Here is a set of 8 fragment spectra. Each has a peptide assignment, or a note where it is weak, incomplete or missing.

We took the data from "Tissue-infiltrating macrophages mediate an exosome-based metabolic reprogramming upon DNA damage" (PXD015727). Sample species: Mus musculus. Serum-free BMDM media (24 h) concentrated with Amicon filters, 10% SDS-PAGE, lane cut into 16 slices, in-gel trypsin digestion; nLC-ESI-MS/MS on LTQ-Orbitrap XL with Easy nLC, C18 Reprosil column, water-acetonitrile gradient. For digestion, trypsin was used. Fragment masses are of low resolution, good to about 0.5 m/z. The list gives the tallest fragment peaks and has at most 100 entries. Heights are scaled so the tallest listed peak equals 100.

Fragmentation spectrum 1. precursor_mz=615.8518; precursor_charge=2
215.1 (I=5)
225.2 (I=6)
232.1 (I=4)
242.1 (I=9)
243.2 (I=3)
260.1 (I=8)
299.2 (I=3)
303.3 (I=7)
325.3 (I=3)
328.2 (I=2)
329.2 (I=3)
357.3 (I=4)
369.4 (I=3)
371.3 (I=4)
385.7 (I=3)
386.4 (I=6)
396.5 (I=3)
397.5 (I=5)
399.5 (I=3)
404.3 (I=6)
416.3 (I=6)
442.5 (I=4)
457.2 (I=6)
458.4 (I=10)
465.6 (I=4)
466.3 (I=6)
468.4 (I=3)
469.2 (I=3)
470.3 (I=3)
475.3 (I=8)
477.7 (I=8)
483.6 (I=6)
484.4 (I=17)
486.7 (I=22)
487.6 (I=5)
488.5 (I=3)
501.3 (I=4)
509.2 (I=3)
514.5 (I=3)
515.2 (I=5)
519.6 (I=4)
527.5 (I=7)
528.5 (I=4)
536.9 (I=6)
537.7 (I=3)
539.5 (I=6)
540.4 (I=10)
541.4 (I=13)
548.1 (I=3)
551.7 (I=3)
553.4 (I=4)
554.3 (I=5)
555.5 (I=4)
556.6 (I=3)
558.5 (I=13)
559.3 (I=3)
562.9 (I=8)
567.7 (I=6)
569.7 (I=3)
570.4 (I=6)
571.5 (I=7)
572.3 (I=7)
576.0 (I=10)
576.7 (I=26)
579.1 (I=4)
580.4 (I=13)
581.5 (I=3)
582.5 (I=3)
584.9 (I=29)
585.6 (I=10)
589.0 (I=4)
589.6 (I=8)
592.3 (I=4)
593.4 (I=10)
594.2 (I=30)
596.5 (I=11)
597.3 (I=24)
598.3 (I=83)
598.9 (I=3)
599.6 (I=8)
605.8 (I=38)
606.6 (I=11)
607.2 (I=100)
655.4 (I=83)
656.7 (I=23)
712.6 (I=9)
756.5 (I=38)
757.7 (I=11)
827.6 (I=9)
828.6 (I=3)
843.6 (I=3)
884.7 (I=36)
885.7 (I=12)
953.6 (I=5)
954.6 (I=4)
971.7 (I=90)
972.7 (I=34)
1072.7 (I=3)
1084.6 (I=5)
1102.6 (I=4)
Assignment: [Carbamidomethyl]-TTSGATPAAIRK, probability 0.80
Labelled peaks: 242.1 b2-H2O, 260.1 b2, 303.3 y2, 329.2 b3-H2O, 386.4 b4-H2O, 404.3 b4, 416.3 y3, 475.3 b5, 486.7 y10^2, 540.4 y5-H2O, 541.4 y5-NH3, 558.5 y5, 559.3 y5 13C, 607.2 p-H2O^2, 655.4 y6, 756.5 y7, 757.7 y7 13C, 827.6 y8, 828.6 y8 13C, 884.7 y9, 885.7 y9 13C, 953.6 y10-H2O, 971.7 y10, 972.7 y10 13C, 1072.7 y11, 1084.6 b11

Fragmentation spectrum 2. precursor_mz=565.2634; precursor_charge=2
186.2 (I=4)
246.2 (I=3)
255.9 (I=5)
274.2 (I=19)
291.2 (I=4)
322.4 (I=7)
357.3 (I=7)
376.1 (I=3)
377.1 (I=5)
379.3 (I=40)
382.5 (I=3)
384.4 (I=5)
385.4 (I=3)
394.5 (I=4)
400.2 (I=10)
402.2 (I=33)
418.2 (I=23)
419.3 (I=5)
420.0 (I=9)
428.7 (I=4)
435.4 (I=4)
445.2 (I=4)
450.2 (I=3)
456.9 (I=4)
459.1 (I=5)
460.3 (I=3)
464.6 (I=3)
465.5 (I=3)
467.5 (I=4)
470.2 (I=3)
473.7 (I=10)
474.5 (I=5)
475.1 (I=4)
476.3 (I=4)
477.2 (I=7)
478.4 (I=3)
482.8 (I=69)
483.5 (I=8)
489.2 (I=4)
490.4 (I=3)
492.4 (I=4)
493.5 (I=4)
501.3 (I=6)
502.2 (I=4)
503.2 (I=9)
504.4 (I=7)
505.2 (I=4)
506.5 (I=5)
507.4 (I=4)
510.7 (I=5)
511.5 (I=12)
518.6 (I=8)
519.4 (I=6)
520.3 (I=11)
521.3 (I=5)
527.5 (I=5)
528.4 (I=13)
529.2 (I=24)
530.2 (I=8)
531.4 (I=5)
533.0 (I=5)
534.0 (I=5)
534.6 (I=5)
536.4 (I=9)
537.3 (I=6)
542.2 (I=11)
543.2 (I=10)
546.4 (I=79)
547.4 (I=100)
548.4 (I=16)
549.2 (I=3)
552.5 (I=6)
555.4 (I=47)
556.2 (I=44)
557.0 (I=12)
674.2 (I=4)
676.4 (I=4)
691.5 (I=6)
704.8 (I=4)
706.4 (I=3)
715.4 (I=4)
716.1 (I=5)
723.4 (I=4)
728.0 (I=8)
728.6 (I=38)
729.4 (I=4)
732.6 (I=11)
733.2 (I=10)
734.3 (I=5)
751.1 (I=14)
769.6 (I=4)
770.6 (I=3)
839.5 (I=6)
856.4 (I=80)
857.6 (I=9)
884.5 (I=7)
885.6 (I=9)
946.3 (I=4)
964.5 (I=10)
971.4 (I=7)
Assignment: [Carbamidomethyl]-TDQYWGRF, probability 0.75
Labelled peaks: 246.2 a2, 274.2 b2, 379.3 y3, 402.2 b3, 482.8 b7^2, 728.6 y5, 733.2 b5-H2O, 856.4 y6, 857.6 y6 13C, 964.5 b7, 971.4 y7

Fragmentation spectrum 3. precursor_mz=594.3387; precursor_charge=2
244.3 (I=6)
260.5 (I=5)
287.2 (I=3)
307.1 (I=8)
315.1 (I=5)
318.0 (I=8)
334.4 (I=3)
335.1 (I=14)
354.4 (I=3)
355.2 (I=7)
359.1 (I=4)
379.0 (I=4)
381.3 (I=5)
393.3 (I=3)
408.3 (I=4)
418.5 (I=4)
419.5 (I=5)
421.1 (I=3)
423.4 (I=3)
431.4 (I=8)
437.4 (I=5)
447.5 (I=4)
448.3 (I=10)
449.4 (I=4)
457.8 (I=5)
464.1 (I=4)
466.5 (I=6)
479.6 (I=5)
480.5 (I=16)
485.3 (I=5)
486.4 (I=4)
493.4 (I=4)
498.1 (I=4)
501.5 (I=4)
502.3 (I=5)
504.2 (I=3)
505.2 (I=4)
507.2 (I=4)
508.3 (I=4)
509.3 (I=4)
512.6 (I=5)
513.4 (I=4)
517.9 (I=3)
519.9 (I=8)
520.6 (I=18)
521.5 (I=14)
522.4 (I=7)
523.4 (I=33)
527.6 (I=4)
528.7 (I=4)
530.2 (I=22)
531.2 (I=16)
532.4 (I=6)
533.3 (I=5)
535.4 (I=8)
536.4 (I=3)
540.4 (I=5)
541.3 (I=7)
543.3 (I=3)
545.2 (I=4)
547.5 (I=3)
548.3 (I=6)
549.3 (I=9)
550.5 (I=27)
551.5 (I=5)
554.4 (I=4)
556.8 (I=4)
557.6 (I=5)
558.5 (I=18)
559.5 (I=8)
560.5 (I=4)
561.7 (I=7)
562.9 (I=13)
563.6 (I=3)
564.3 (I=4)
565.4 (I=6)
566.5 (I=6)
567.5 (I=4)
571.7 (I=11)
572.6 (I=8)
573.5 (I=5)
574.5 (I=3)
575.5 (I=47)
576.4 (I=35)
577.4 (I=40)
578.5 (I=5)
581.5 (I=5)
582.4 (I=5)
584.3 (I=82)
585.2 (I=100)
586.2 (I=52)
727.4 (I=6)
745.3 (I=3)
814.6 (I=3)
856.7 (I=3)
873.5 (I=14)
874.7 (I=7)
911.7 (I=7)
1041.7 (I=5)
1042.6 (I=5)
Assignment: [Carbamidomethyl]-AWGGKKENLK, probability 0.40
Labelled peaks: 287.2 a2, 315.1 b2, 530.2 y9^2, 540.4 b5-NH3, 585.2 p-H2O^2, 814.6 b7, 873.5 y8, 874.7 y8 13C

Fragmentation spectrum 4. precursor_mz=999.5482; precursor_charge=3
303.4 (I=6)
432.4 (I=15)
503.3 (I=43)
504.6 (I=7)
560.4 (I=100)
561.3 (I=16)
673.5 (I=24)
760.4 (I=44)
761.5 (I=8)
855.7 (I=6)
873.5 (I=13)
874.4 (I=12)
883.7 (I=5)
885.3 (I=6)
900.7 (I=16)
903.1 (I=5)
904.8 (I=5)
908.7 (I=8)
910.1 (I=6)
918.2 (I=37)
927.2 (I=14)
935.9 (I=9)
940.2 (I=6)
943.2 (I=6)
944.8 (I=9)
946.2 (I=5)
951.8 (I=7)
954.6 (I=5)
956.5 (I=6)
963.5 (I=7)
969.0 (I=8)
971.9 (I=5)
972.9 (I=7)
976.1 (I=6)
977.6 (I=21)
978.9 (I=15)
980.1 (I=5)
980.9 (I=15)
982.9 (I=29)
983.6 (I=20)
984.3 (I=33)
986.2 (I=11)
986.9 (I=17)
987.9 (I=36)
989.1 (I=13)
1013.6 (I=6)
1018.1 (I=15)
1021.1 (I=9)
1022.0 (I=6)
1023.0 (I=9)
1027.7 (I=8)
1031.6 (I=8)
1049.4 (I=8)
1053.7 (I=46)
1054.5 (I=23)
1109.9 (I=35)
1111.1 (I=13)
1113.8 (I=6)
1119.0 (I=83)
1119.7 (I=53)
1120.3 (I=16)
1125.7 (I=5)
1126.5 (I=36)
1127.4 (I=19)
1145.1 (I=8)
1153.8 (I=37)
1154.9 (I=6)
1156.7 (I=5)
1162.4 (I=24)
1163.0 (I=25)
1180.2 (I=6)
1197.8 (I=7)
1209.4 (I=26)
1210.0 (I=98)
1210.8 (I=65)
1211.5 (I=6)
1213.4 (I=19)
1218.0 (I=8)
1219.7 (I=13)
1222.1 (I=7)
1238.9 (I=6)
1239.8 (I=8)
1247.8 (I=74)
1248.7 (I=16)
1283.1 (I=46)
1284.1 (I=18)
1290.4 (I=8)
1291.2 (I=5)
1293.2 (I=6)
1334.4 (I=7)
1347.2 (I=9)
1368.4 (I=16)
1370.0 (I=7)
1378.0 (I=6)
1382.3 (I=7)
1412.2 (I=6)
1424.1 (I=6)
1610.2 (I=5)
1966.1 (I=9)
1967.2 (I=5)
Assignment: [Carbamidomethyl]-SGESPTANVLLSPLSVATALSALSLGAEQR, probability 0.70
Labelled peaks: 432.4 y3, 503.3 y4, 560.4 y5, 561.3 y5 13C, 673.5 y6, 760.4 y7, 761.5 y7 13C, 855.7 y8-H2O, 873.5 y8, 900.7 b9, 918.2 b19-H2O^2, 927.2 b19^2 or y19-H2O^2, 935.9 y19^2, 944.8 y9, 983.6 b20^2 or y20-H2O^2, 1018.1 b21-H2O^2, 1031.6 y10, 1049.4 y21^2, 1053.7 b22-H2O^2, 1119.0 b23^2, 1126.5 b11, 1127.4 b11 13C, 1153.8 b24-H2O^2, 1163.0 b24^2, 1197.8 y12-H2O, 1213.4 b12, 1219.7 b25^2, 1238.9 b26-H2O^2, 1247.8 b26^2, 1283.1 b27^2, 1290.4 y26^2, 1370.0 y14-H2O, 1966.1 b20, 1967.2 b20 13C

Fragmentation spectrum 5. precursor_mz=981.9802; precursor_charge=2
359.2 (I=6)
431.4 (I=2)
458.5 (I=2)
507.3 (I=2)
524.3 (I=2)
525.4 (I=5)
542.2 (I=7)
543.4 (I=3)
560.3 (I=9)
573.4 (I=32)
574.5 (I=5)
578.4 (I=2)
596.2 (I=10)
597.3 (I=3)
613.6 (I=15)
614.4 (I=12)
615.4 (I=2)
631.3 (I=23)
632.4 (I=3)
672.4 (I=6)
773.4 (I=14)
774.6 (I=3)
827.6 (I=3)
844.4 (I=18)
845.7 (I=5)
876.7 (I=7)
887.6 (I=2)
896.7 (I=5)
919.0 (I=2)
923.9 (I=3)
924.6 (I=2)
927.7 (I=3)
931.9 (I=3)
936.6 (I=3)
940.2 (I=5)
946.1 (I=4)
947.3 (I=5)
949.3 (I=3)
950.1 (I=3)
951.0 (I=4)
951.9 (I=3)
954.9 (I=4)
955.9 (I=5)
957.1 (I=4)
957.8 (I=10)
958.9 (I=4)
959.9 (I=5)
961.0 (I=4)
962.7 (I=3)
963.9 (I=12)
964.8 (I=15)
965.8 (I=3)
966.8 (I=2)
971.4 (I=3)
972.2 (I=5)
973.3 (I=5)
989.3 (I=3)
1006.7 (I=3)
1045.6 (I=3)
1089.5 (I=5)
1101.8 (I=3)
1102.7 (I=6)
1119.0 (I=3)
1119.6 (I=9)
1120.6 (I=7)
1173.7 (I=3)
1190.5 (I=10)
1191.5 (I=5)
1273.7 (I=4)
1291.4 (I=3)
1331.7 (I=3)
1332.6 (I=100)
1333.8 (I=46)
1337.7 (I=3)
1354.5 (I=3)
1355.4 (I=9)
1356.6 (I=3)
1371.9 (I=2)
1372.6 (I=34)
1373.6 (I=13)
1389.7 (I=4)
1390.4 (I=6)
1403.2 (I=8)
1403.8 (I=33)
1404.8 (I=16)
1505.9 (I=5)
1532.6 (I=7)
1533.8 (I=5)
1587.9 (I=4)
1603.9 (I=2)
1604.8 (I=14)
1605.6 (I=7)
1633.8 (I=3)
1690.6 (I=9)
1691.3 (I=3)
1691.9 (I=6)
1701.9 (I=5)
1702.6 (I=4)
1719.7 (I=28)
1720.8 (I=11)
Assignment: [Carbamidomethyl]-NTGTEAPDYLATVDVDPK, probability 0.60
Labelled peaks: 359.2 y3, 431.4 b4, 542.2 b5-H2O, 560.3 b5, 573.4 y5, 574.5 y5 13C, 631.3 b6, 632.4 b6 13C, 672.4 y6, 773.4 y7, 774.6 y7 13C, 844.4 y8, 957.8 y9, 958.9 y9 13C, 1119.6 b10, 1190.5 b11, 1191.5 b11 13C, 1291.4 b12, 1332.6 y12, 1333.8 y12 13C, 1372.6 b13-H2O, 1403.8 y13, 1404.8 y13 13C, 1505.9 b14, 1532.6 y14, 1533.8 y14 13C, 1604.8 b15, 1605.6 b15 13C, 1633.8 y15, 1690.6 y16, 1701.9 b16-H2O, 1719.7 b16, 1720.8 b16 13C

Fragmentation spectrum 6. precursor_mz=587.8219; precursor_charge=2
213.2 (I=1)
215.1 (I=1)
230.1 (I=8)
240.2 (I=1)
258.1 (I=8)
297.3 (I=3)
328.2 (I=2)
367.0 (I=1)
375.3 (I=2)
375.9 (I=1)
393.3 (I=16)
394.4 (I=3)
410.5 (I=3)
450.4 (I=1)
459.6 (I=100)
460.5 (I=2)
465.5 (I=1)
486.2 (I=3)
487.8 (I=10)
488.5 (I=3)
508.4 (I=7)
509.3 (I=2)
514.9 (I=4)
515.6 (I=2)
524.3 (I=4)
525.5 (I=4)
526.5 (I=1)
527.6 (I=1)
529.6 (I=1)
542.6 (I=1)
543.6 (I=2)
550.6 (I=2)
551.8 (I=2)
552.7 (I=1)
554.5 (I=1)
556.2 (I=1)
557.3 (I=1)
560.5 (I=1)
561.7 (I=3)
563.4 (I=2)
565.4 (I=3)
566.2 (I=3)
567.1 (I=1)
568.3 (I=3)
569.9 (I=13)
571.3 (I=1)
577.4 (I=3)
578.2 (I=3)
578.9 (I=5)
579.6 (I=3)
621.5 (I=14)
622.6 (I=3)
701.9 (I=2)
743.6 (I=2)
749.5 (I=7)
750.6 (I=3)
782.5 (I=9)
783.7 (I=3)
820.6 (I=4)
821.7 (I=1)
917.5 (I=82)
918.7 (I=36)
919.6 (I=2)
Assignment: [Carbamidomethyl]-AEPAKIDAFR, probability 0.55 or AE[Carbamidomethyl]PAKIDAFR, probability 0.10
Labelled peaks for the first candidate: 230.1 a2, 258.1 b2, 393.3 y3, 394.4 y3 13C, 459.6 y8^2, 508.4 y4, 509.3 y4 13C, 578.9 p-H2O^2, 621.5 y5, 622.6 y5 13C, 749.5 y6, 750.6 y6 13C, 782.5 b7, 783.7 b7 13C, 820.6 y7, 821.7 y7 13C, 917.5 y8

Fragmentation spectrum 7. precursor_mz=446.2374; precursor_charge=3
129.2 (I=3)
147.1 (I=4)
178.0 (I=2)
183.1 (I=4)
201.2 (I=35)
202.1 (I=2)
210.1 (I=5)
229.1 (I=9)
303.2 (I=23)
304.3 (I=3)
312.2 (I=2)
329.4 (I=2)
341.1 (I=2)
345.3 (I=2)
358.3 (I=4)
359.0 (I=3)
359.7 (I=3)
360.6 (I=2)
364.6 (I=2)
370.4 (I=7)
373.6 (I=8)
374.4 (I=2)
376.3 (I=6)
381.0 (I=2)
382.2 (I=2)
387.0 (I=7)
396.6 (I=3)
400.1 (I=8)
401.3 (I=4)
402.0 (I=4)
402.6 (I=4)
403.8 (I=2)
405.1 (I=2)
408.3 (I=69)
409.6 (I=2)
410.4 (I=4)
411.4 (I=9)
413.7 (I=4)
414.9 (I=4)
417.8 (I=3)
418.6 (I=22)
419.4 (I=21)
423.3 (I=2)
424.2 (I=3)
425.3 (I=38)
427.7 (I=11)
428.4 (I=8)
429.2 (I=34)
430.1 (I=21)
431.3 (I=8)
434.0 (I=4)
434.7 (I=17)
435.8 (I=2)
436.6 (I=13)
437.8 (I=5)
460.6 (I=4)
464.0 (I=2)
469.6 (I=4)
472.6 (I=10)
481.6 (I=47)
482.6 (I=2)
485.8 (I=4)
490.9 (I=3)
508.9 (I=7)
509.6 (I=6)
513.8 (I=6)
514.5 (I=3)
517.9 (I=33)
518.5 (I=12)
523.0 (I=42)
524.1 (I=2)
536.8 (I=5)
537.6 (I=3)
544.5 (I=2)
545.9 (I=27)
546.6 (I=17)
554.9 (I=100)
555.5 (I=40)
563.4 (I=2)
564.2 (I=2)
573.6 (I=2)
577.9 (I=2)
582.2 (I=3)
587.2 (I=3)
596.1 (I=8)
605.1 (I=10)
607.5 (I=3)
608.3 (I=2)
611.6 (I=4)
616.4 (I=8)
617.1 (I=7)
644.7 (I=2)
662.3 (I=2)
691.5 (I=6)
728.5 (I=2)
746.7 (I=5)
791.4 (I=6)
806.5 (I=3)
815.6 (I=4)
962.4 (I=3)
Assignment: DLM[Oxidation]SKAEKN[Deamidated]GVK, probability 0.98
Labelled peaks: 147.1 y1, 201.2 a2, 229.1 b2, 303.2 y3, 373.6 y7^2, 376.3 b3, 408.3 y11^3, 472.6 y9-H2O^2 or y9-NH3^2, 481.6 y9^2, 517.9 b9^2, 554.9 y10^2, 791.4 b7

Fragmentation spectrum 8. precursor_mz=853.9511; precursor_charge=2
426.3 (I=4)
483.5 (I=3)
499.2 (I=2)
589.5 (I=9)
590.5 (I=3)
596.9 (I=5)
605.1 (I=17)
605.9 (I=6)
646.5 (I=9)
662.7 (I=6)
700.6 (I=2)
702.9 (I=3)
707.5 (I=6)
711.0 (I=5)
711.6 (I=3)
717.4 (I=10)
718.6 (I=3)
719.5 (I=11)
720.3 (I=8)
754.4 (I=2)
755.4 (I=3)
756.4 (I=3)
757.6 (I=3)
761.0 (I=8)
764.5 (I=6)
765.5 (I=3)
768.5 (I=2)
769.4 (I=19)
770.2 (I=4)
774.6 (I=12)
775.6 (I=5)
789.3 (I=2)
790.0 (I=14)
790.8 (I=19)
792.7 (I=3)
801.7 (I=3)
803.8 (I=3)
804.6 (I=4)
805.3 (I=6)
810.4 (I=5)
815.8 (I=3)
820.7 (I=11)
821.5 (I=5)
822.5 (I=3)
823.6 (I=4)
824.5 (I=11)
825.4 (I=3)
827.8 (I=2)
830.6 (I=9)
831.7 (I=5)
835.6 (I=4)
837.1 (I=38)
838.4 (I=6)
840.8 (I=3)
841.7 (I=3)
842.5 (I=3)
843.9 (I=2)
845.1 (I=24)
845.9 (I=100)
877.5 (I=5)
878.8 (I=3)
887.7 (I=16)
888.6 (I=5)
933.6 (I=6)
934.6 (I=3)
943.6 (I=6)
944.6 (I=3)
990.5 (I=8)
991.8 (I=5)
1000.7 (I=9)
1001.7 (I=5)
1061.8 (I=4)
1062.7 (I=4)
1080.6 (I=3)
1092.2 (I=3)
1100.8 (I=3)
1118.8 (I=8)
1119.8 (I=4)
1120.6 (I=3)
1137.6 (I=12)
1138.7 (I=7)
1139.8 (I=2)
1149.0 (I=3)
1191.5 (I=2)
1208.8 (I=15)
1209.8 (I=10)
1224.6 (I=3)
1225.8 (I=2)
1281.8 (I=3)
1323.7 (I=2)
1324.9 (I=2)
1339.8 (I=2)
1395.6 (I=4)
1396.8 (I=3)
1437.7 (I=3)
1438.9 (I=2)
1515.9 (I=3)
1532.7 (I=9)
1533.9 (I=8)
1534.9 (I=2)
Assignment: VAVNDAH[Carbamidomethyl]LLQYNHR, probability 0.70
Labelled peaks: 426.3 y3, 589.5 y4, 590.5 y4 13C, 605.1 y9^2, 717.4 y5, 719.5 y11^2, 764.5 b7, 765.5 b7 13C, 830.6 y6, 831.7 y6 13C, 845.1 p-H2O^2, 845.9 p-NH3^2, 877.5 b8, 943.6 y7, 944.6 y7 13C, 990.5 b9, 1118.8 b10, 1119.8 b10 13C, 1137.6 y8, 1138.7 y8 13C, 1208.8 y9, 1209.8 y9 13C, 1281.8 b11, 1323.7 y10, 1437.7 y11, 1438.9 y11 13C, 1515.9 b13-NH3, 1532.7 b13, 1533.9 b13 13C